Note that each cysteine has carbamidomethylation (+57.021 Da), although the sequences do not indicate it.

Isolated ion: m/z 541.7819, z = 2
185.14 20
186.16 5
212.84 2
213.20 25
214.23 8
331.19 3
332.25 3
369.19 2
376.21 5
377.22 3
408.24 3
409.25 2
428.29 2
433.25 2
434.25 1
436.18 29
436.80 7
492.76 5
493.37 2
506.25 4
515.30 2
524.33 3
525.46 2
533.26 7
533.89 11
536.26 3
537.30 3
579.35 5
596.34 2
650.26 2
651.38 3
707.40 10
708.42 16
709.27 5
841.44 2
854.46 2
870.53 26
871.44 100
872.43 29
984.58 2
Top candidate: VLYGNGAGGFK - almost certain, 99%
PTMs: none
Elemental formula: C50H75N13O14
Error: -5.9 ppm
Intensity explained: 33%
Bond coverage: 5 of 10
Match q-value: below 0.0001
Species: Prymnesium parvum
Measured neutral mass: 1081.549 Da
Stretches of unproven order: V1-L2, G6-A7, G8-K11
Annotated peaks:
185.14 20 a2
186.16 5 unknown
212.84 2 unknown
213.20 25 b2
214.23 8 unknown
331.19 3 unknown
332.25 3 unknown
369.19 2 unknown
376.21 5 b3
377.22 3 unknown
408.24 3 y4
409.25 2 unknown
428.29 2 unknown
433.25 2 b4
434.25 1 unknown
436.18 29 y9++
436.80 7 unknown
492.76 5 unknown
493.37 2 unknown
506.25 4 unknown
515.30 2 unknown
524.33 3 unknown
525.46 2 unknown
533.26 7 unknown
533.89 11 unknown
536.26 3 y6
537.30 3 unknown
579.35 5 unknown
596.34 2 unknown
650.26 2 unknown
651.38 3 unknown
707.40 10 y8
708.42 16 unknown
709.27 5 unknown
841.44 2 unknown
854.46 2 unknown
870.53 26 y9
871.44 100 unknown
872.43 29 unknown
984.58 2 unknown

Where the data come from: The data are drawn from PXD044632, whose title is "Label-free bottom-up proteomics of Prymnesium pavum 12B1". Derived from Prymnesium parvum. The sample: strain: 12B1; material: lyophilized cell pellet; extract: tryptic peptides (urea/SDS lysate). Cleavage enzyme: trypsin. Fragmentation: CID; instrument: Orbitrap Fusion. Fragment tolerance: 0.5 m/z.